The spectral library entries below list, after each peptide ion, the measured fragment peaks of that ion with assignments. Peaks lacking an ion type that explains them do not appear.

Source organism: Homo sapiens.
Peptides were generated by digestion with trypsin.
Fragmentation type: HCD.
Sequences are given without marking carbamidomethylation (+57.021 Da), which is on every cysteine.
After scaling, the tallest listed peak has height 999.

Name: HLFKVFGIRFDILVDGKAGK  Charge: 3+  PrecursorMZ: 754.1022
<pre>
110.072[509] imm H
120.081[277] imm F
129.103[512] y1-H2O
147.113[58] y1
186.124[67] y2-H2O
187.108[48] y2-NH3
204.135[195] y2
223.155[701] a2
251.150[999] b2
275.172[301] y3
380.208[248] b3-H2O
398.216[58] b3
460.291[302] y5
674.379[60] y7
748.096[216] parent-H2O³⁺
818.459[82] y15²⁺
818.966[154] y15²⁺ iso1
859.492[56] y16-NH3²⁺
867.996[209] y16²⁺
900.543[69] y9
901.012[66] b15²⁺
923.548[53] y17-NH3²⁺
932.049[239] y17²⁺
1005.583[804] y18²⁺
1062.121[212] y19²⁺
</pre>
Confidence: high

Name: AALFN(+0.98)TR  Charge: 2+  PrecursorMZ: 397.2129
<pre>
115.087[219] a2
120.081[80] imm F
143.081[173] b2
157.133[74] int AL-CO
158.092[43] y1-NH3
175.119[103] y1
185.128[26] int AL
233.165[141] int LF-CO
256.163[51] b3
259.139[46] y2-NH3
261.159[38] int LF
276.166[999] y2
326.176[45] y5²⁺
374.167[15] y3-NH3
391.193[284] y3
403.230[32] b4
521.236[13] y4-NH3
538.261[607] y4
634.319[16] y5-NH3
651.345[490] y5
722.380[98] y6
</pre>
Confidence: high